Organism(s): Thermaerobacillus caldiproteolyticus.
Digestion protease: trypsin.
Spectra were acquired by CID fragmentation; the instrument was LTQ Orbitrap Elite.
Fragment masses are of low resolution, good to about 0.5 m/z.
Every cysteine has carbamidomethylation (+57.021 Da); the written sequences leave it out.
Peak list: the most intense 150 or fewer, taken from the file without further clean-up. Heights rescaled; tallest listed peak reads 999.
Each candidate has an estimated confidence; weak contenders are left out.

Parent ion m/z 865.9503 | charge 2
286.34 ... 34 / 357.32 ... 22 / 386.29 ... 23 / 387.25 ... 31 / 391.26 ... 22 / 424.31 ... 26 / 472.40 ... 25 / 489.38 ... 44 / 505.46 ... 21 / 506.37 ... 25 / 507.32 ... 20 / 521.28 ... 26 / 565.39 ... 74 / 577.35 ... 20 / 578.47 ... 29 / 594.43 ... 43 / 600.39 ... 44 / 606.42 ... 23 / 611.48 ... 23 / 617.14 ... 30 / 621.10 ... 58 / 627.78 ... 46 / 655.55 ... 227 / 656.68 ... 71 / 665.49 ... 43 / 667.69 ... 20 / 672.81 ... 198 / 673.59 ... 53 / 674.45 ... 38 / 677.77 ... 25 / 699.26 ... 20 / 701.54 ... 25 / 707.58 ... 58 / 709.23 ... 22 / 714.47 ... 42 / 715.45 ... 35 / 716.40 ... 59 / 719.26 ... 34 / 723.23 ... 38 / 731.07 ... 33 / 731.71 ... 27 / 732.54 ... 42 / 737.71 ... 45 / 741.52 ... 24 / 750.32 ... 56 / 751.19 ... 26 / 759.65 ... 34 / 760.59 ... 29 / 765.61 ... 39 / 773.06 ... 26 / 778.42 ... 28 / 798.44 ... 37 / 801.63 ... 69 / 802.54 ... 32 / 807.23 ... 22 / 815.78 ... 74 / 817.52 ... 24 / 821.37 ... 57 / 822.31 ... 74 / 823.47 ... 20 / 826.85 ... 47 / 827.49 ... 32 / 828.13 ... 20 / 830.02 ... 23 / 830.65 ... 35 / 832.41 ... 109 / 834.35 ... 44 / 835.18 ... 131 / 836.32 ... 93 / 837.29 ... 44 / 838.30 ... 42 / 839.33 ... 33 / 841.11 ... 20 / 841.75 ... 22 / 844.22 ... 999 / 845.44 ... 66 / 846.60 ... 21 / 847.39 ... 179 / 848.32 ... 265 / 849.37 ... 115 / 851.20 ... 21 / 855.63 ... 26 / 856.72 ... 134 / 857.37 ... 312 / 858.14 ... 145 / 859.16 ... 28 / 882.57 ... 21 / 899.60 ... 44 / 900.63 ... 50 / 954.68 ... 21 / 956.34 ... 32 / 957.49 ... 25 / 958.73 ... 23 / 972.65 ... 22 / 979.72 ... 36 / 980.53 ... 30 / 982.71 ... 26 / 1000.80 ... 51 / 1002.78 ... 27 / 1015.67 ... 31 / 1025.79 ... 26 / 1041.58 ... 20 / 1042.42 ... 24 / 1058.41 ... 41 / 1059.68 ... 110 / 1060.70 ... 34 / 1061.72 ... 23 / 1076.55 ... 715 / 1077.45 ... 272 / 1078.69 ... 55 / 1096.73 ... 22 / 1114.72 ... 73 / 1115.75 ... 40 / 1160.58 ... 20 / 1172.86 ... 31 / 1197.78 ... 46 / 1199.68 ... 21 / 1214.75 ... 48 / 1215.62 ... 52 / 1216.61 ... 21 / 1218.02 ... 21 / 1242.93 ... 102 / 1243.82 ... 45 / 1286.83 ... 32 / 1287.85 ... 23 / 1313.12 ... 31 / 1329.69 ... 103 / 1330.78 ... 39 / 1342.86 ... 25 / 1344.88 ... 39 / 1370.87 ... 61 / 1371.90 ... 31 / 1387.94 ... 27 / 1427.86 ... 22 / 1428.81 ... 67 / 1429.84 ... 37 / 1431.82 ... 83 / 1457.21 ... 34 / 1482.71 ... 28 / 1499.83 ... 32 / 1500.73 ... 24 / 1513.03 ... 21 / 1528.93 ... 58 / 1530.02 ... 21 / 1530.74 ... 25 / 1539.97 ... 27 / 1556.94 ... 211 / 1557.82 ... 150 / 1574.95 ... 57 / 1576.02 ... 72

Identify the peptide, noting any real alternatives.
TLAVNRPFTNQQGER
Probability correct: 0.99

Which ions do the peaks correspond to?
357.32,a4
489.38,y4
655.55,b6
656.68,b6 13C
832.41,y7
857.37,parent-18^2
882.57,b8-17
899.60,b8
982.71,b9-18
1000.80,b9
1059.68,y9-17
1060.70,y9-17 13C
1076.55,y9
1077.45,y9 13C
1096.73,b10-18
1114.72,b10
1115.75,b10 13C
1242.93,b11
1243.82,b11 13C
1329.69,y11-17
1330.78,y11-17 13C
1370.87,b12
1371.90,b12 13C
1539.97,b14-17
1556.94,b14
1557.82,b14 13C

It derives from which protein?
Single-stranded DNA-binding protein (HNR31_001118, A0A7V9Z5J9), residues 30 to 44.

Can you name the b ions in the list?
b6, b8, b9, b10, b11, b12 and b14.

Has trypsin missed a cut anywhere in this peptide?
None present.

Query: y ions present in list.
y4, y7 and y9.